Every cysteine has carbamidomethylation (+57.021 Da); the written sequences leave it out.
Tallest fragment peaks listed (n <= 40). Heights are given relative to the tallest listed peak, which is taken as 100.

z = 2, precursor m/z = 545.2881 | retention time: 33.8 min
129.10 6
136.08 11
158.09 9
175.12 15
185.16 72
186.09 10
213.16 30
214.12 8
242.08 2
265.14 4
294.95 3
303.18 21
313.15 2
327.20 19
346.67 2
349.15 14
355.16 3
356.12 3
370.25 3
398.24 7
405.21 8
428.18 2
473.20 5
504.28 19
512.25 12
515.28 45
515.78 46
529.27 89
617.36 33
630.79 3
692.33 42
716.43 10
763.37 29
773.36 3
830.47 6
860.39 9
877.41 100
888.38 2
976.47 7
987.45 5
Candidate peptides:
#1 LVNAYPEQR: 99%
Mods: none
Precursor mass error: +0.2 ppm
Explained intensity: 72%
Bond coverage: 7 of 8
Source protein: Serine-rich single-pass membrane protein 1 (SSMEM1, Q8WWF3)
Protein positions: 119-127
Order taken from the database: P6-E7
Fragment matches: 136.08 imm Y | 158.09 y1-NH3 | 175.12 y1 | 185.16 a2 | 186.09 internal-NA | 213.16 b2 | 214.12 internal-VN | 265.14 y4 2+ | 303.18 y2 | 327.20 b3 | 346.67 y5 2+ | 349.15 internal-NAY | 355.16 internal-PEQ | 370.25 a4 | 398.24 b4 | 512.25 y4-NH3 | 529.27 y4 | 692.33 y5 | 763.37 y6 | 860.39 y7-NH3 | 877.41 y7 | 976.47 y8

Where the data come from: The specimen is from Homo sapiens. Which fragmentation method? HCD.